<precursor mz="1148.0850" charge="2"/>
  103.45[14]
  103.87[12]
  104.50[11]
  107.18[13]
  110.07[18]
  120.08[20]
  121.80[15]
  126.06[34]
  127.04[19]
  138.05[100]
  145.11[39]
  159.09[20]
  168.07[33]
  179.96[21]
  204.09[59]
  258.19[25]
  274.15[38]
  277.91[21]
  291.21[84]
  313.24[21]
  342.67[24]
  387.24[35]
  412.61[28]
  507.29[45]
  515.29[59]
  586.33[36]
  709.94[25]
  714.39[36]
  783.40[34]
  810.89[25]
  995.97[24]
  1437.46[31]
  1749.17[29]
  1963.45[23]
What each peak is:
291.21,y1
507.29,y3
783.40,y5
274.15,b1
387.24,b2
515.29,b3
586.33,b4
714.39,b5
120.08,imm. F
145.11,cleaved tag
Peptide call: [+144.1021]-ELQAQIAELQEDFESEK[+144.1021] (0.99)
Formula: C94[13C]6H159N23[15N]2O36
Calculated monoisotopic mass: 2294.1522 Da
Precursor mass error: +1.4 ppm
Explained intensity: 40%
Backbone bonds with an ion: 8 of 16
Taxon: Mus musculus
Neutral mass: 2294.155 Da
Stretches of unproven order: I6-D12, F13-E14, S15-E16

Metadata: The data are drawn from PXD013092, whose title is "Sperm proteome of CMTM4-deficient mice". The sample comes from Mus musculus. Sample details: material: sperm; itraq mix: Cmtm4 knockout and wild type. The sample was digested using trypsin. Which instrument? Q Exactive.